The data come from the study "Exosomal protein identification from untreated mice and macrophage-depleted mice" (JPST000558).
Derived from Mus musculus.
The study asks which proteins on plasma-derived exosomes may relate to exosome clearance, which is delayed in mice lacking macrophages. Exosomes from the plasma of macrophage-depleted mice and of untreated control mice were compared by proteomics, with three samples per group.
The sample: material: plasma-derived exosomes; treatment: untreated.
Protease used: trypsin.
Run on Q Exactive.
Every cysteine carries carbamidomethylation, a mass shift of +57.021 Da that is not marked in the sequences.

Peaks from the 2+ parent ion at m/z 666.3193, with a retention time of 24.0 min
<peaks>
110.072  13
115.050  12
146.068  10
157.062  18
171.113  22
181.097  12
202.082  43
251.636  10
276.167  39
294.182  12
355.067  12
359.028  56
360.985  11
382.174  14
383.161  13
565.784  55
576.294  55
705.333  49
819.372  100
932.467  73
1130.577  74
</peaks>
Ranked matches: {"SNPTLNEYHTR": "99%"}
Modified residues: none
Theoretical neutral mass: 1330.6266 Da
Precursor error: -1.9 ppm
Cleavages seen: 6 of 10
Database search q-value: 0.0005
Organism: Mus musculus
Marked peaks:
819.37: y6
1130.58: y9
932.47: y7
576.29: y4
565.78: y9^2
705.33: y5
202.08: b2
276.17: y2
382.17: b4-H2O
110.07: imm(H)
383.16: b4-NH3